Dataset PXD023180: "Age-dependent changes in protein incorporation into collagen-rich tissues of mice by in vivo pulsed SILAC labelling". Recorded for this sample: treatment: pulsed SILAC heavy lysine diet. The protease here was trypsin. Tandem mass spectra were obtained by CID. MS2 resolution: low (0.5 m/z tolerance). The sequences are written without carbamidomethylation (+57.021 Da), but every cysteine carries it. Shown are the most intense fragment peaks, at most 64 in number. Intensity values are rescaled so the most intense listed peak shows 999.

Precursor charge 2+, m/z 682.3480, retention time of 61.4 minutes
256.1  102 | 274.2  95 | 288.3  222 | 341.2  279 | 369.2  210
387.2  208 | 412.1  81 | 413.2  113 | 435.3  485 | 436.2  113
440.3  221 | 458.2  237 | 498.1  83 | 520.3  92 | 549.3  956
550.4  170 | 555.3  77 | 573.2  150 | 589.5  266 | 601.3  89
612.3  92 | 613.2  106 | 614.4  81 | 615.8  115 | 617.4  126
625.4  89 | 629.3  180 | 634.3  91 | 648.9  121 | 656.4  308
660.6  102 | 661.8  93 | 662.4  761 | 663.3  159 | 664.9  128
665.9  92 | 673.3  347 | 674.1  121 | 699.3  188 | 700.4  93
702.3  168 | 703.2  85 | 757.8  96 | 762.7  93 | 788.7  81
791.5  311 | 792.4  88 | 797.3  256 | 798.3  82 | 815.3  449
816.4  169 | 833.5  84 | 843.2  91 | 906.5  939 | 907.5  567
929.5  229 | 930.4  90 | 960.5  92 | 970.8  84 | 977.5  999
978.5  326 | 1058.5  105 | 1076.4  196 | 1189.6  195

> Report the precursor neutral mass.
1362.681 Da; that is (m/z − 1.00728) times 2.

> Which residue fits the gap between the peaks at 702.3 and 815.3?
Measured gap 113.0 versus residue mass 113.1: a match to leucine or isoleucine (L/I).

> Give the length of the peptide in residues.
The peptide has 12 residues.

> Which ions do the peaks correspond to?
256.1: b3-H2O, 274.2: b3, 288.3: y2, 369.2: b4-H2O, 387.2: b4, 435.3: y3, 436.2: y3 13C, 440.3: b5-H2O, 458.2: b5, 549.3: y4, 550.4: y4 13C, 555.3: b6-H2O, 573.2: b6, 589.5: y10++, 662.4: y5, 663.3: y5 13C, 673.3: prec-H2O++, 702.3: b7, 703.2: b7 13C, 791.5: y6, 792.4: y6 13C, 797.3: b8-H2O, 798.3: b8-H2O 13C, 815.3: b8, 816.4: b8 13C, 906.5: y7, 907.5: y7 13C, 929.5: b9, 930.4: b9 13C, 960.5: y8-NH3, 977.5: y8, 978.5: y8 13C, 1058.5: b10-H2O, 1076.4: b10, 1189.6: b11

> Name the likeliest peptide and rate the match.
ADSLADEINFLR (99%)

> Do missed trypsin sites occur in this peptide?
Count: 0.

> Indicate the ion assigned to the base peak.
m/z: 977.5 | Ion: y8 | Description: the last 8 residues (ADEINFLR), charge 1+

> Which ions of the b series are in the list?
b3, b4, b5, b6, b7, b8, b9, b10 and b11.

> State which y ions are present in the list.
y2, y3, y4, y5, y6, y7, y8 and y10.